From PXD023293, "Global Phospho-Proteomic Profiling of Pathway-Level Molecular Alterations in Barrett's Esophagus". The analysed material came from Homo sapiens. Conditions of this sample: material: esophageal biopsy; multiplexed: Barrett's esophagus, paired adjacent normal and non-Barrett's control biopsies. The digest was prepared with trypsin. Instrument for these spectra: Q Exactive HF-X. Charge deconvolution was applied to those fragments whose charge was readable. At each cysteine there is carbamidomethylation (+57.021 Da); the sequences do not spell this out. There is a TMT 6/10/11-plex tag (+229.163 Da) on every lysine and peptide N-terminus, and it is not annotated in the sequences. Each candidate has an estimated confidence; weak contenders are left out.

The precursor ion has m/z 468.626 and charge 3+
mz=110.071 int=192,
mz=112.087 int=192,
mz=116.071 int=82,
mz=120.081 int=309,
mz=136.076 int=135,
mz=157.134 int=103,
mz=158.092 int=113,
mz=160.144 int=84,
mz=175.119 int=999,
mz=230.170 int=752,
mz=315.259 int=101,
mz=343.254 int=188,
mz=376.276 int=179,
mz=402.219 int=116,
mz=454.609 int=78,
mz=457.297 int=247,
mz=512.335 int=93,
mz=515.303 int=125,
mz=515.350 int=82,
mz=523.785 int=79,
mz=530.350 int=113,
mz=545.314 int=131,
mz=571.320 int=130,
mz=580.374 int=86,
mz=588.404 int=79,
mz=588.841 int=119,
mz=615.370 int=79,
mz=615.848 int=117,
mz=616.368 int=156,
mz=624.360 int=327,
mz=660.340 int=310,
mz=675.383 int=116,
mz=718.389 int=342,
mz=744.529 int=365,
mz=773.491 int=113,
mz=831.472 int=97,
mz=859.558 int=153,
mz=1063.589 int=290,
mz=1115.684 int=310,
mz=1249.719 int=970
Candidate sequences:
1) SLDDVIKR [90%]
Formula: C56[13C]8H112N14[15N]2O18 | Calculated mass: 1402.8550 Da | Share of listed intensity explained: 36% | Bond coverage: 3 of 7 | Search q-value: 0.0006 | Source protein: Aldehyde dehydrogenase 1A1 (ALDH1A1, P00352) | Organism: Homo sapiens | Observed mass: 1402.856 Da | Order taken from the database: S1-D3, V5-K7
Annotated peaks: 112.087: Imm-R-NH3, 158.092: y(1)-NH3+, 175.119: y(1)+, 230.170: intact tag, 515.350: y(2)-NH3+, 545.314: b(3)+, 660.340: b(4)+, 744.529: y(4)+, 859.558: y(5)+